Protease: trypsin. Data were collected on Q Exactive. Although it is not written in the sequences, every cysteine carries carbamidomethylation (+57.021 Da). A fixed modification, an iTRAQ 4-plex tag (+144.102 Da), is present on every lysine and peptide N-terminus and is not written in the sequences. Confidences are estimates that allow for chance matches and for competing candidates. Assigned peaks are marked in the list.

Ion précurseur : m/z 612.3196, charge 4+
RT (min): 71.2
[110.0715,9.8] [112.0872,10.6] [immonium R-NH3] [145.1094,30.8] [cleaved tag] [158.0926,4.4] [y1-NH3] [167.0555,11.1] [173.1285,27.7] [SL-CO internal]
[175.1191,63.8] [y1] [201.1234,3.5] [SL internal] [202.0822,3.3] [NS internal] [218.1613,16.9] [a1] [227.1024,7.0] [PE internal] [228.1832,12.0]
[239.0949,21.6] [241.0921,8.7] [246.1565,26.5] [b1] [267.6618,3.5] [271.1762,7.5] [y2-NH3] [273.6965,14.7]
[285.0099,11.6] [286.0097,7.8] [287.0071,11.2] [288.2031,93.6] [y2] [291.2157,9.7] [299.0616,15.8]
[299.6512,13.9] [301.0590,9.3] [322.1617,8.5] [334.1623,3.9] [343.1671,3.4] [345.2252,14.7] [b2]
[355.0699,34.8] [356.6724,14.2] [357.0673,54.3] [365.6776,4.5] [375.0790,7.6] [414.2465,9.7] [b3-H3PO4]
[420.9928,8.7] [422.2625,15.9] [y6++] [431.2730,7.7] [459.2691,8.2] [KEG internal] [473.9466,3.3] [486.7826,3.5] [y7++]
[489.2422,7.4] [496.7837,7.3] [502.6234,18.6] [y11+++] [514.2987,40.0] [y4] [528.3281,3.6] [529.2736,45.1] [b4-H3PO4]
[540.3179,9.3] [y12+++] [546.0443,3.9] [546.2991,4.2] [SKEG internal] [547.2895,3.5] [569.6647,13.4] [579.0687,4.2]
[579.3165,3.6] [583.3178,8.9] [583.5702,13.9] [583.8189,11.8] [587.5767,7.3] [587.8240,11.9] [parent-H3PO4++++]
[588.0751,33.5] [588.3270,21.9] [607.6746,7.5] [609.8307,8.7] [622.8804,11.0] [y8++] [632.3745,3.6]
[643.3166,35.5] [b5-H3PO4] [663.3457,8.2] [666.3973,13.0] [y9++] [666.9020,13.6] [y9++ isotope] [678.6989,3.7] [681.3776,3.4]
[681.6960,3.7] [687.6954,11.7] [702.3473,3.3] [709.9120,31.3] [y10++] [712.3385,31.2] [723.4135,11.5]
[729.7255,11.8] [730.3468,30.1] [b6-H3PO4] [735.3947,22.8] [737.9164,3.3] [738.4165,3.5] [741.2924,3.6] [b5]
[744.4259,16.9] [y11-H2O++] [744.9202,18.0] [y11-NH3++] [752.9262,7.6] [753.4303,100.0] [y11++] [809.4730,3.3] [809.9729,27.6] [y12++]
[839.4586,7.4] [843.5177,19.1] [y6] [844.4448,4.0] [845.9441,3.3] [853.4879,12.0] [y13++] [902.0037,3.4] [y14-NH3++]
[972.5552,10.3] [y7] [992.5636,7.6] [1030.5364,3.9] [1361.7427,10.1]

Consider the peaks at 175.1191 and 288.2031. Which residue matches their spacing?
The residue matching the gap of 113.0840 is leucine or isoleucine (L/I), residue mass 113.0841.

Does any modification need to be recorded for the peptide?
Yes, it has phosphorylation on S3.

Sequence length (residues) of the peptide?
The peptide is 18 residues long.

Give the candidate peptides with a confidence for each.
TVS[+79.9663]DNSLSSSKEGKPELR [very high]

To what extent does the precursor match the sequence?
Theoretical m/z = 612.3192, thus error = +0.6 ppm.